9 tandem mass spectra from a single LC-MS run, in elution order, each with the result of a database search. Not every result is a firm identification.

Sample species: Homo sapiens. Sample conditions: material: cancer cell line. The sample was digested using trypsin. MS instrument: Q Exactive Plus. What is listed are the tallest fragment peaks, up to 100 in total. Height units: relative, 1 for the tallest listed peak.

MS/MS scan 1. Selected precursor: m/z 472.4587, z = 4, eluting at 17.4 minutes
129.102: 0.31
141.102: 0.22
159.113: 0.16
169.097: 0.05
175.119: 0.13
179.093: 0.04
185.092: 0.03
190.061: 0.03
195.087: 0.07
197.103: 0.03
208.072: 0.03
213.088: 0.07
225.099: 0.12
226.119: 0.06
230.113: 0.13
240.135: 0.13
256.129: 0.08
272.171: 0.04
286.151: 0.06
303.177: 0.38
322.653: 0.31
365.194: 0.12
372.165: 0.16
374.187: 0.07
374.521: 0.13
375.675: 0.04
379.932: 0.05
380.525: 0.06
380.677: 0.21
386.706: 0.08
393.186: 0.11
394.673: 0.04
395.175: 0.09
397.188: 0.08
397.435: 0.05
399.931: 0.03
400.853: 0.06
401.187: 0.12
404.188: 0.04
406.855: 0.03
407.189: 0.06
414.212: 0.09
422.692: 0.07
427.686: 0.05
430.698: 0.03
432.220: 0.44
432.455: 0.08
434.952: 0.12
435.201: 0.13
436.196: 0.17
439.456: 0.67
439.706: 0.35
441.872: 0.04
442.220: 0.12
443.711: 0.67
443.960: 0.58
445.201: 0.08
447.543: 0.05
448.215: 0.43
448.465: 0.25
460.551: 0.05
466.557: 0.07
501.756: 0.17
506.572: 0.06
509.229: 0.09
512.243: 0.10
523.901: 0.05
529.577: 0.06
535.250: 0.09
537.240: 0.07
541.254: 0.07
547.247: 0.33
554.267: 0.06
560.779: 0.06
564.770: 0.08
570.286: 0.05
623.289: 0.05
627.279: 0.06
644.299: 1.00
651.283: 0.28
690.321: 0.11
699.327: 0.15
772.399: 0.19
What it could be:
- S[Phospho]VSHGSNHTQKPDEQR (prob. 55%)
- SVS[Phospho]HGSNHTQKPDEQR (prob. 30%)
- SVSHGS[Phospho]NHTQKPDEQR (prob. 10%)
The doubt is over which residue is modified.
Protein's organism: Homo sapiens
Assignments, taking the likeliest candidate: b2-H3PO4 (169.097), y1 (175.119), b3-H3PO4 (256.129), y2-NH3 (286.151), y2 (303.177), y5++ (322.653), b4-H3PO4 (393.186), b8-H3PO4++ (394.673), y3-H2O (414.212), y3 (432.220), y7-NH3++ (442.220), b9-H3PO4++ (445.201), b10-H3PO4++ (509.229), b6-H3PO4 (537.240), y4 (547.247), y9-H2O++ (560.779), y5 (644.299), b7-H3PO4 (651.283), y12-NH3++ (690.321), y6 (772.399)

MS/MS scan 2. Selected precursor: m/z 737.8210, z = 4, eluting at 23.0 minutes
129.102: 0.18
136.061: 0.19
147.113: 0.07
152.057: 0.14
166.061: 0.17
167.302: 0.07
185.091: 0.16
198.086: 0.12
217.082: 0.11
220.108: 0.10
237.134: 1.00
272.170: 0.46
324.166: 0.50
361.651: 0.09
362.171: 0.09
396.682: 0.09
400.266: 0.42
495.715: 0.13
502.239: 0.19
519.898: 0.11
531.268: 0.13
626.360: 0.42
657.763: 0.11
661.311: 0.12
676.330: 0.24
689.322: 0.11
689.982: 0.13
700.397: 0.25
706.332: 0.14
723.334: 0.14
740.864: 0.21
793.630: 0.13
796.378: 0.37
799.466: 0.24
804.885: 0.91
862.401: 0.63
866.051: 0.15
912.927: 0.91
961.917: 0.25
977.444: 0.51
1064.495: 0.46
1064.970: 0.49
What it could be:
- VHSPSSQSSETDQENEREQS[Phospho]PEKPR (prob. 99%)
PTMs: phosphorylation on S20 | Theoretical neutral mass: 2947.2581 Da | Error: -1.1 ppm | Share of listed intensity explained: 62% | Cleavages seen: 7 of 24 | Protein's organism: Homo sapiens | Order taken from the database: V1-H2, P4-Q7, S8-E10, T11-S20, P21-E22, P24-R25
Assignments: int. SP (185.091), int. SE (217.082), b2 (237.134), y2 (272.170), b3 (324.166), b7++ (362.171), b8-H2O++ (396.682), y3 (400.266), y5 (626.360), y11-H3PO4++ (676.330), b7 (723.334), y12-H3PO4++ (740.864), y13-H3PO4++ (804.885), y14-H3PO4++ (862.401), y15-H3PO4++ (912.927), y15++ (961.917), y16-H3PO4++ (977.444)

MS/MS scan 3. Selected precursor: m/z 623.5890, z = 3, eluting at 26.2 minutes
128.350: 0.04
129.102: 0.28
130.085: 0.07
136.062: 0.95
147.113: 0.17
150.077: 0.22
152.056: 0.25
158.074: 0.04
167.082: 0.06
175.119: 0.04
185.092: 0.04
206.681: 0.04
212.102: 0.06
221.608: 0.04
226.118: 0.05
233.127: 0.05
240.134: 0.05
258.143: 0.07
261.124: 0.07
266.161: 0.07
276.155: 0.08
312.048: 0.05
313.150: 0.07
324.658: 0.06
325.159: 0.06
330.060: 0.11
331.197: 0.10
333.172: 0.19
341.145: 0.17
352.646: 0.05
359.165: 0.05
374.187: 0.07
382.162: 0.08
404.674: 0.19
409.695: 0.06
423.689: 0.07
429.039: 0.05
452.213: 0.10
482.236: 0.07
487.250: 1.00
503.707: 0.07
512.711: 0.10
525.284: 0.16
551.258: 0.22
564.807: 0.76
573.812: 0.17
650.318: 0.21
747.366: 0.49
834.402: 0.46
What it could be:
- HKSES[Phospho]PC[Carbamidomethyl]ESPYPNEK (prob. 95%)
PTMs: phosphorylation on S5 and carbamidomethylation on C7 | Theoretical neutral mass: 1867.7448 Da | Error: +0.2 ppm | Share of listed intensity explained: 51% | Cleavages seen: 8 of 14 | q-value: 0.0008 | Protein's organism: Homo sapiens | Order taken from the database: H1-K2, S3-E4, S5-E8, P12-N13
Assignments: y1-H2O (129.102), y1-NH3 (130.085), y1 (147.113), int. SP-H2O (167.082), int. SP (185.092), int. PN (212.102), int. PY-CO (233.127), y2-H2O (258.143), int. PY (261.124), b2 (266.161), y2 (276.155), b6-H3PO4++ (324.658), int. PNE (341.145), y6++ (374.187), b7-H3PO4++ (404.674), b4 (482.236), y4 (487.250), b9-H3PO4++ (512.711), b5-H3PO4 (551.258), y5 (650.318), y6 (747.366), y7 (834.402)

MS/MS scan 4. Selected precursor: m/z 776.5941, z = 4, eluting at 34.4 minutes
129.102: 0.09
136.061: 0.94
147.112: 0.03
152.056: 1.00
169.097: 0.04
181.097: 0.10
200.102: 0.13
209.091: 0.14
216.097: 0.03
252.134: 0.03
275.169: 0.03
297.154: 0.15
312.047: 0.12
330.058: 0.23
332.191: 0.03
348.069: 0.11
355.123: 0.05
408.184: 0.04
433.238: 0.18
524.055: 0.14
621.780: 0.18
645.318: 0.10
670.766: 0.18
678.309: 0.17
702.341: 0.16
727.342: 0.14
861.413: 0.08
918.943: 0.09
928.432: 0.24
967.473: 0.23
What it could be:
- EPAQGDLGC[Carbamidomethyl]GSPPHRPPAPSS[Phospho]PEGPDTGQK (prob. 70%)
- EPAQGDLGC[Carbamidomethyl]GSPPHRPPAPS[Phospho]SPEGPDTGQK (prob. 20%)
The doubt is over which residue is modified.
Protein's organism: Homo sapiens
Assignments, taking the likeliest candidate: y1-H2O (129.102), y1 (147.112), b2-H2O (209.091), y2 (275.169), int. PAQ (297.154), y3 (332.191), b4-H2O (408.184), y4 (433.238), y6 (645.318), y7 (702.341), y18-H3PO4++ (918.943), y9 (928.432), y19-H3PO4++ (967.473)

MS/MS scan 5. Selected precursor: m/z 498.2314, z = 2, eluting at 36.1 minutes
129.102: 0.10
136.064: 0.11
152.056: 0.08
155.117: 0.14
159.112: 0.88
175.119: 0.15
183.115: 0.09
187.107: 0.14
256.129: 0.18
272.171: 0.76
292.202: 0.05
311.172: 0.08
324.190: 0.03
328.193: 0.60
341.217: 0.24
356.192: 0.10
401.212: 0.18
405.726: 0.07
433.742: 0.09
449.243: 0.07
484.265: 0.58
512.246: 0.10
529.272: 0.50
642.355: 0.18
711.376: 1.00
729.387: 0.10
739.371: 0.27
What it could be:
- SVS[Phospho]LQEPR (prob. 99%)
PTMs: phosphorylation on S3 | Theoretical neutral mass: 994.4485 Da | Error: -0.2 ppm | Share of listed intensity explained: 63% | Cleavages seen: 6 of 7 | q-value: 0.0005 | Protein's organism: Homo sapiens | Order taken from the database: S1-V2
Assignments: a2 (159.112), y1 (175.119), b2 (187.107), b3-H3PO4 (256.129), y2 (272.171), y6-H3PO4++ (356.192), y3 (401.212), y7-H3PO4++ (405.726), precursor-H3PO4++ (449.243), y4-NH3 (512.246), y4 (529.272), y5 (642.355), y6-H3PO4 (711.376)

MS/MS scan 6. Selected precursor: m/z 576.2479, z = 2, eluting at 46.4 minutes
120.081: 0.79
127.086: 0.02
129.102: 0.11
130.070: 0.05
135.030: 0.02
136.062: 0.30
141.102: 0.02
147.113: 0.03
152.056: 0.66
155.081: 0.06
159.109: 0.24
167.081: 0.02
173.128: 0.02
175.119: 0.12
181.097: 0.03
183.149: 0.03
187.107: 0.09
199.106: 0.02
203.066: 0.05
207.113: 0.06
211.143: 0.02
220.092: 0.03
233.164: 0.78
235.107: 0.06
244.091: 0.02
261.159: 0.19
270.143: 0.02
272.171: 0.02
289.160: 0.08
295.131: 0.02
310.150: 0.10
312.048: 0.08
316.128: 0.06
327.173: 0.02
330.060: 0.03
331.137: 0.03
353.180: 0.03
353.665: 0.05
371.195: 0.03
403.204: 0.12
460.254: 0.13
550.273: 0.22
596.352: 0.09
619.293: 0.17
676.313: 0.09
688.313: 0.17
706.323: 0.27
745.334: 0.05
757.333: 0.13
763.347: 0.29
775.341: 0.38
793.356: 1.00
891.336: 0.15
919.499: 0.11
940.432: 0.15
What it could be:
- LFSSS[Phospho]FNGGR (prob. 95%)
PTMs: phosphorylation on S5 | Theoretical neutral mass: 1150.4808 Da | Error: +0.4 ppm | Share of listed intensity explained: 54% | Cleavages seen: 5 of 9 | Protein's organism: Homo sapiens | Order taken from the database: L1-F2, S3-S5
Assignments: Imm-F (120.081), y1 (175.119), int. FS-CO (207.113), a2 (233.164), int. FS (235.107), b2 (261.159), y3 (289.160), y6-H3PO4++ (310.150), y7-H3PO4++ (353.665), y4 (403.204), y5 (550.273), y6-H3PO4 (619.293), y7-H3PO4 (706.323), y8-H3PO4 (793.356), y8 (891.336), y9-H3PO4 (940.432)

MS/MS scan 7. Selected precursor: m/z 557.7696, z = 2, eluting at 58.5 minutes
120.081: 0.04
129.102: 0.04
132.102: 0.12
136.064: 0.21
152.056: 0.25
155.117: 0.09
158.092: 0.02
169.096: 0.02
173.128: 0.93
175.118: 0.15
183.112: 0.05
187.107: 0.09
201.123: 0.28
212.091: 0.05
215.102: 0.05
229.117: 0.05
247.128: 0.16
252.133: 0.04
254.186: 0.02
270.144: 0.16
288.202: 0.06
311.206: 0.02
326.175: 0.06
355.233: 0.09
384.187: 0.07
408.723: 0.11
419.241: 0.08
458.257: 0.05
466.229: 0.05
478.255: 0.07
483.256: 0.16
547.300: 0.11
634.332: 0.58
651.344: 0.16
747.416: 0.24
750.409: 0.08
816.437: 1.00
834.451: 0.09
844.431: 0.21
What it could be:
- TVS[Phospho]LSQMLR (prob. 99%)
PTMs: phosphorylation on S3 | Theoretical neutral mass: 1113.5253 Da | Error: -0.6 ppm | Share of listed intensity explained: 63% | Cleavages seen: 7 of 8 | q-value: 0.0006 | Protein's organism: Homo sapiens | Order taken from the database: T1-V2
Assignments: y1-NH3 (158.092), a2 (173.128), y1 (175.118), b2-H2O (183.112), b2 (201.123), b3-H3PO4 (270.144), y2 (288.202), y7-H3PO4++ (408.723), y3 (419.241), y8-H3PO4++ (458.257), y4 (547.300), y5 (634.332), y6 (747.416), y7-H3PO4 (816.437)

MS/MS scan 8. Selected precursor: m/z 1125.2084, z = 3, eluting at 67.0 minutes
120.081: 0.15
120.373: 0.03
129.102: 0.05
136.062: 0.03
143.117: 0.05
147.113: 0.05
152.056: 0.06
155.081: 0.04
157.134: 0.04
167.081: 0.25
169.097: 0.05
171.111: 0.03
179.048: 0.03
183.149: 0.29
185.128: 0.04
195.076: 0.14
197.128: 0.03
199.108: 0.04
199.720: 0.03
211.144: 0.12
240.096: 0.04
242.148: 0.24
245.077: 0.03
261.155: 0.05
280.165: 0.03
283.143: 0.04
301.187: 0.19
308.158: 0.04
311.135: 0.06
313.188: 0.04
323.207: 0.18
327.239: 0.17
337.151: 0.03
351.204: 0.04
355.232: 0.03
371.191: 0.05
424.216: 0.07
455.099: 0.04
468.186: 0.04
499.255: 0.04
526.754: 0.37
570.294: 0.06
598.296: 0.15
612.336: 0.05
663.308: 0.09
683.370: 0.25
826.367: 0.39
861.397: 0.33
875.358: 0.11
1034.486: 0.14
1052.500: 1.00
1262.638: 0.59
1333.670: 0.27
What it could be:
- LAGLEQAILS[Phospho]PGQNSGNYFAPIPLEDHAENK (prob. 65%)
- LAGLEQAILSPGQNS[Phospho]GNYFAPIPLEDHAENK (prob. 20%)
The doubt is over which residue is modified.
Protein's organism: Homo sapiens
Assignments, taking the likeliest candidate: Imm-F (120.081), y1-H2O (129.102), int. GL-CO (143.117), y1 (147.113), int. PG (155.081), a2 (157.134), int. AP (169.097), int. GL (171.111), int. PI-CO (183.149), b2 (185.128), int. PI (211.144), b3 (242.148), int. ED (245.077), y2 (261.155), int. QAI (313.188), a4 (327.239), b4 (355.232), int. LEQ (371.191), y9++ (526.754), y5 (598.296), b6 (612.336), int. PLEDHA (663.308), b7 (683.370), y9-H2O (1034.486), y9 (1052.500), y11 (1262.638), y12 (1333.670)

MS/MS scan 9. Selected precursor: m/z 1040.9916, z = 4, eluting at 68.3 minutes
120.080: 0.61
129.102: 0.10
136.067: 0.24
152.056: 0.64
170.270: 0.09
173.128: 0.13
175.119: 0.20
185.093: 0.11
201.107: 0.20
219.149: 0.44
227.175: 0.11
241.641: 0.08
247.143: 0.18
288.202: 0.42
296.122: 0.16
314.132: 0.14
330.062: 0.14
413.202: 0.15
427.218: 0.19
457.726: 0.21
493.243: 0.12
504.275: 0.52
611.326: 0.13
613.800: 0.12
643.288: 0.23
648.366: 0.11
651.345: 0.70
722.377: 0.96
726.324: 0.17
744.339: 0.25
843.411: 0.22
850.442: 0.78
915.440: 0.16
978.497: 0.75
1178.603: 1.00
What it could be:
- VFPSEITDTVAASTAQS[Phospho]PGM[Oxidation]NLSHSASSLSLQQAFSELR (prob. 25%)
- VFPS[Phospho]EITDTVAASTAQSPGM[Oxidation]NLSHSASSLSLQQAFSELR (prob. 5%)
- VFPSEITDTVAAS[Phospho]TAQSPGM[Oxidation]NLSHSASSLSLQQAFSELR (prob. 5%)
The doubt is over which residue is modified.
Assignments, taking the likeliest candidate: Imm-F (120.080), y1 (175.119), int. PS (185.093), a2 (219.149), b2 (247.143), y2 (288.202), int. PSE-H2O (296.122), int. PSE (314.132), int. PSEI (427.218), y4 (504.275), int. PSEITD (643.288), y5 (651.345), y6 (722.377), y7 (850.442), y8 (978.497), y10 (1178.603)